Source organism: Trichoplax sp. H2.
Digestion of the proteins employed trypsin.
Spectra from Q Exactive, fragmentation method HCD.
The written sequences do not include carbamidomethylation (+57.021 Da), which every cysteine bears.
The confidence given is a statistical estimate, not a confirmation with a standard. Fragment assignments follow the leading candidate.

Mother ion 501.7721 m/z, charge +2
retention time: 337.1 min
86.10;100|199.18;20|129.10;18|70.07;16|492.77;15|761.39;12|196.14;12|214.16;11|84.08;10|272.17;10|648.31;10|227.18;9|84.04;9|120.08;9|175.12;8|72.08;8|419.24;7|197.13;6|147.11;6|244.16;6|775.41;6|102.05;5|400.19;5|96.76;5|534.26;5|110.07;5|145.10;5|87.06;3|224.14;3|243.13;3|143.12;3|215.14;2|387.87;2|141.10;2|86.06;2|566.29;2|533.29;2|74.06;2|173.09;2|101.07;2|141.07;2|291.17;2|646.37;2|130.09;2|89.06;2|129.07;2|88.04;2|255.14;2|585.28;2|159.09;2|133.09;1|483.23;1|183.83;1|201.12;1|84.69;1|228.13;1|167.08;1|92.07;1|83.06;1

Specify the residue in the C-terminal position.
R = arginine.

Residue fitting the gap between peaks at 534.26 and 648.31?
Measured gap 114.05 versus residue mass 114.04: a match to asparagine (N).

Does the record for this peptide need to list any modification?
Nope.

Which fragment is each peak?
m/z 175.12: y1 +R
m/z 272.17: y2 +P
m/z 419.24: y3 +F
m/z 534.26: y4 +D
m/z 648.31: y5 +N
m/z 761.39: y6 +L
m/z 255.14: y2-NH3
m/z 224.14: b2-H2O
m/z 566.29: b5-H2O
m/z 101.07: a1
m/z 214.16: a2
m/z 492.77: precursor-H2O²⁺
m/z 199.18: internal-IL-CO
m/z 227.18: internal-IL
m/z 228.13: internal-LN
m/z 70.07: imm P
m/z 84.04: imm Q-NH3
m/z 86.10: imm L/I
m/z 87.06: imm N
m/z 88.04: imm D
m/z 120.08: imm F

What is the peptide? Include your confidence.
1) QILNDFPR (0.99)